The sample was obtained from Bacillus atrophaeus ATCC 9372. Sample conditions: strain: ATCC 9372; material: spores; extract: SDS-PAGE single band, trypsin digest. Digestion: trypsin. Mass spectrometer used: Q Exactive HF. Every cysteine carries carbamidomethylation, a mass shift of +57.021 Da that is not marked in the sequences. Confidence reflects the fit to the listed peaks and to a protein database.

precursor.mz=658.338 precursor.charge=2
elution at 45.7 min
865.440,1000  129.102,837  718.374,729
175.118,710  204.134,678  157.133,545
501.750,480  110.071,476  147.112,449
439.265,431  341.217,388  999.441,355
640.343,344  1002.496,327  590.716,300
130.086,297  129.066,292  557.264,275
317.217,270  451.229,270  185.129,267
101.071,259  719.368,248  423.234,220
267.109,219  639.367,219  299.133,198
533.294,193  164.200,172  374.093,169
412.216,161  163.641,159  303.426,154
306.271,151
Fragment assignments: 147.112 y1; 204.134 y2; 317.217 y3; 533.294 y5; 718.374 y7; 865.440 y8; 1002.496 y9; 501.750 y9 2+; 185.129 b2; 451.229 b4; 999.441 b9; 129.102 y1-H2O; 130.086 y1-NH3; 557.264 y10-H2O 2+; 157.133 a2; 423.234 a4; 267.109 int(EH); 101.071 Q immonium; 110.071 H immonium
Peptide call: AIEHFGQSELGK, probability 0.99
Modified residues: none | Chemical formula: C58H90N16O19 | Share of listed intensity explained: 67% | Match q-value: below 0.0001 | Protein: Spore photoproduct lyase (BATR1942_04730, A0ABM5LVC8) | Protein positions: 158-169 | Taxon: Bacillus atrophaeus | Measured neutral mass: 1314.661 Da